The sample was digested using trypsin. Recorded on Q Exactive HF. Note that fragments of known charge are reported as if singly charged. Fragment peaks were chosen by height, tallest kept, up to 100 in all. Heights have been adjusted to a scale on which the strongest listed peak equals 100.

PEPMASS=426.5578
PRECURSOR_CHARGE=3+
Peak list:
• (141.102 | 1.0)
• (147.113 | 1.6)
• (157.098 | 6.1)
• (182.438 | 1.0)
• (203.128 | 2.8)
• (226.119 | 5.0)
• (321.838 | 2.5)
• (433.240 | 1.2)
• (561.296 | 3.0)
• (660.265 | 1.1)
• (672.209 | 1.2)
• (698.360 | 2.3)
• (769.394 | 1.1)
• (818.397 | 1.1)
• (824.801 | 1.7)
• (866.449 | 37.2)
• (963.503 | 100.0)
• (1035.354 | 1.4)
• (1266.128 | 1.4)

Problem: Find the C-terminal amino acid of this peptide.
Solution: That is lysine (K).

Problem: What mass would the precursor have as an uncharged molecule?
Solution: Taking the proton mass 1.00728 off the m/z and then multiplying by 3 gives 1276.652 Da.

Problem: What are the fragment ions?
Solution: 963.503 is y(10), 866.449 is y(9), 157.098 is b(2), 226.119 is b(3)-H2O, 561.296 is y(6), 698.360 is y(7), 147.113 is y(1), 433.240 is y(5), 769.394 is y(8)

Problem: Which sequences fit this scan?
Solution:
* GVSAPPAHQASGAK 0.99